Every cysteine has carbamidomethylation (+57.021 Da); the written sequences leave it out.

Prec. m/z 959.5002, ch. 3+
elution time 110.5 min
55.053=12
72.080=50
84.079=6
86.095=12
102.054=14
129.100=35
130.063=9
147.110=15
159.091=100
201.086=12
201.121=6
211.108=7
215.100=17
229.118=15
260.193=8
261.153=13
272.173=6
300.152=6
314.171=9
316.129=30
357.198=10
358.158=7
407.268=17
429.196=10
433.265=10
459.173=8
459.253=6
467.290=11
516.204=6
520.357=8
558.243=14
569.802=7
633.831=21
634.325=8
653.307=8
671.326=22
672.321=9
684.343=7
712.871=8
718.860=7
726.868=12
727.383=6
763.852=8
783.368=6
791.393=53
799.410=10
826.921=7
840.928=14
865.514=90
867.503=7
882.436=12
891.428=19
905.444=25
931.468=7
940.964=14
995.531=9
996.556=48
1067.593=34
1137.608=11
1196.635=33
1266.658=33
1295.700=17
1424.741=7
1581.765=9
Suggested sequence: VDVDELKPVAAEWEVEAMPTFLFLK
Conf.: 99%
Not ruled out: none found
Modified residues: none | Chemical formula: C135H206N28O39S | Intensity explained: 80% | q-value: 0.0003 | Protein: Thioredoxin H-type 1 (L484_021898, W9S3Z3) | Location: 123-147 | Precursor neutral mass: 2875.479 Da | Stretches of unproven order: V1-D2, P8-V9, P19-F21
Matched peaks: immonium W 159.091, y7 865.514, b14++ 791.393, immonium V 72.080, y8 996.556, y9 1067.593, b12 1266.658, y10 1196.635, internal-EW 316.129, b16++ 905.444, b6 671.326, b12++ 633.831, b2 215.100, y11 1295.700, y3 407.268, y1 147.110, internal-EV 229.118, b15++ 840.928, b5 558.243, immonium E 102.054, b17++ 940.964, b13++ 726.868, internal-AE 201.086, immonium L/I 86.095, b11 1137.608, b7 799.410, y7++ 433.265, b4 429.196, b3 314.171, b14 1581.765, b9 995.531, y4 520.357, y2 260.193, y12++ 712.871, b6-H2O 653.307, internal-DVDE 459.173, y12 1424.741, internal-EV-H2O 211.108, internal-DEL 358.158, internal-EV-CO 201.121, internal-VEA 300.152, immonium K-NH3 84.079, internal-AEWE 516.204

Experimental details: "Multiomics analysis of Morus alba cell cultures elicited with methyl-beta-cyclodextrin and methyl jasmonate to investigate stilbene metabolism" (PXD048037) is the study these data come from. This sample is of Morus alba origin. Sample conditions: material: suspension culture cells; extract: total protein, phenol extraction, tryptic digest. Proteins were digested with trypsin. Instrument used: 6550 iFunnel Q-TOF LC/MS. Fragmentation used: CID.